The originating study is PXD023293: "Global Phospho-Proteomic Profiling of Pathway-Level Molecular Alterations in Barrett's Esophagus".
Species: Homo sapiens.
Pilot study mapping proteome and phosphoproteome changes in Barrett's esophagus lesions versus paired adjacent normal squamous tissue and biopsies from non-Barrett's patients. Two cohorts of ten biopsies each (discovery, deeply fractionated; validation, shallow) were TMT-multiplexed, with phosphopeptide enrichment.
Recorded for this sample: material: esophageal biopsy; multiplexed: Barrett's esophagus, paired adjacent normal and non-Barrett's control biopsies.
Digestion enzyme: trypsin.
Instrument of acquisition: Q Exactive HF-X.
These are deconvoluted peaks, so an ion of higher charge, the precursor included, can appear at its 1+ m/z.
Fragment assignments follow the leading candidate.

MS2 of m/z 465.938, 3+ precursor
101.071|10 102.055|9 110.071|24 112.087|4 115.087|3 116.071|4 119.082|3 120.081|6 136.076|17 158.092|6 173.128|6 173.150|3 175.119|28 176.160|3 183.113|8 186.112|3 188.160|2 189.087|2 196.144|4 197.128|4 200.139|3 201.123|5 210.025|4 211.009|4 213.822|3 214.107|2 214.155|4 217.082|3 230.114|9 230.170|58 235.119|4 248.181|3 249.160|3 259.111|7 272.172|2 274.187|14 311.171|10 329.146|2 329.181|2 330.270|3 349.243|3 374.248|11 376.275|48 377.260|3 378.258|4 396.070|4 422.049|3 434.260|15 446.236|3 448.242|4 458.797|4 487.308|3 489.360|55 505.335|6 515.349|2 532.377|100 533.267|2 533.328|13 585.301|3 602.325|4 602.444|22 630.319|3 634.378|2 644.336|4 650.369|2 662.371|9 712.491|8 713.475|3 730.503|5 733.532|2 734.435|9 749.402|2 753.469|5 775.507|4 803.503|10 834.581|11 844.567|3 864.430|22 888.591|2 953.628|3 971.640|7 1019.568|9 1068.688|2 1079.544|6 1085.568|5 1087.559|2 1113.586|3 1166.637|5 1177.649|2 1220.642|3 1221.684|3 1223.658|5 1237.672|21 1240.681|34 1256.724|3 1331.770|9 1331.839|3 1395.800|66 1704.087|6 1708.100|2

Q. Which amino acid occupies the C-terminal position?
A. Arginine, R.

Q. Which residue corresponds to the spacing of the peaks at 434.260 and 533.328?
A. Observed 99.068, residue mass 99.068, matched to valine (V).

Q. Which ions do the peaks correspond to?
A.
175.119: y1+
532.377: y2+
734.435: y4+
1019.568: y7+
434.260: b2+
533.328: b3+
662.371: b4+
749.402: b5+
864.430: b6+
1221.684: b7+
158.092: y1-NH3+
515.349: y2-NH3+
349.243: a1+
505.335: a3+
634.378: a4+
1395.800: parent+
102.055: Imm-E
112.087: Imm-R-NH3
120.081: Imm-F
230.170: tag ion

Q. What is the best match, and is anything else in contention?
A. [+229.1629]-FGVESDK[+229.1629]R
Conf.: near certain, 99%

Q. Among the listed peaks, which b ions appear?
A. b2, b3, b4, b5, b6 and b7.